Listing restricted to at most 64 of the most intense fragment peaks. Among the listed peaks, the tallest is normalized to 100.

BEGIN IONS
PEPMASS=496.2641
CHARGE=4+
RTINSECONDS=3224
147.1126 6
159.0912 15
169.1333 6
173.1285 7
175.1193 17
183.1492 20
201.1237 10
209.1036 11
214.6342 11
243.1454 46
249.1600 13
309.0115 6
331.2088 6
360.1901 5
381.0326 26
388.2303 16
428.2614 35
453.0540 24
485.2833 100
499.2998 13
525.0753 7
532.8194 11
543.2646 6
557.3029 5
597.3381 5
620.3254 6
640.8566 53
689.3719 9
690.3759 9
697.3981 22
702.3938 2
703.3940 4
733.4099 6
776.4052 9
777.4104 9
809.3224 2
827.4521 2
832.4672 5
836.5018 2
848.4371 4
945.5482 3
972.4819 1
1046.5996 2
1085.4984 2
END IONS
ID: HAIYEKLDDDGLIAPGVR
Confidence: 0.90
Monoisotopic mass: 1981.0269 Da
Precursor error: +0.2 ppm
Bond coverage: 6 of 17
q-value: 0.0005
Protein match: DNA-directed RNA polymerase II subunit RPB2 (Polr2b, Q8CFI7)
Neutral mass: 1981.027 Da
Ions assigned: 175.1193: y1, 209.1036: b2, 214.6342: y4++, 331.2088: y3, 428.2614: y4, 499.2998: y5, 543.2646: b9++

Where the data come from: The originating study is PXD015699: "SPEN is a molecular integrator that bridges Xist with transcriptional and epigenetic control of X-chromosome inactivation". Origin (species): Mus musculus. Sample details: material: nuclear extract; extract: GFP-trap immunoprecipitate. The enzyme used for digestion was trypsin. Precursors were fragmented using HCD; instrument: Q Exactive HF-X.